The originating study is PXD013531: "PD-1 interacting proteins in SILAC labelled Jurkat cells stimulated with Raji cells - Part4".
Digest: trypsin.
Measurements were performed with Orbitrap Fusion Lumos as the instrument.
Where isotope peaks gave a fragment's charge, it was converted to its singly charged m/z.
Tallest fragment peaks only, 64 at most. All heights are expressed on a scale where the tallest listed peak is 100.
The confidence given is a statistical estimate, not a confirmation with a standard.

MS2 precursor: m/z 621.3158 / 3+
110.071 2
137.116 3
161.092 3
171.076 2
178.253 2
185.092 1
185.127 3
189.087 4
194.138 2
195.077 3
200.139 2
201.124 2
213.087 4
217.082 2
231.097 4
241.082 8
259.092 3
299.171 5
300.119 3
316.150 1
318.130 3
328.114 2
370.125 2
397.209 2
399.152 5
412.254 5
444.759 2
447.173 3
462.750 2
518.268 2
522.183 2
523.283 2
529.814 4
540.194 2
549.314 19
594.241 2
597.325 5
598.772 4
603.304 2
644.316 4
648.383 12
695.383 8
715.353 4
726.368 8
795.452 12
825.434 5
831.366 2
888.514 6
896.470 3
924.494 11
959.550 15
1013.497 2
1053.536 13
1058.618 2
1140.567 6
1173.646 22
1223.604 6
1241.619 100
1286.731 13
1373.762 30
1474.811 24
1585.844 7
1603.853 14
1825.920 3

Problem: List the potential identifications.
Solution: EEETSIDVAGK[Label:13C(6)15N(2)]PNEVTK[Label:13C(6)15N(2)] [99%]

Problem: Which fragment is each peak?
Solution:
137.116 → y1-18
231.097 → a2
241.082 → b2-18
259.092 → b2
300.119 → ETS-18 internal
316.150 → SID internal
318.130 → ETS internal
370.125 → b3-18
444.759 → y8^2+
447.173 → EETS internal
529.814 → y10^2+
695.383 → y6
888.514 → y8
959.550 → y9
1058.618 → y10
1173.646 → y11
1286.731 → y12
1373.762 → y13
1474.811 → y14
1585.844 → y15-18
1603.853 → y15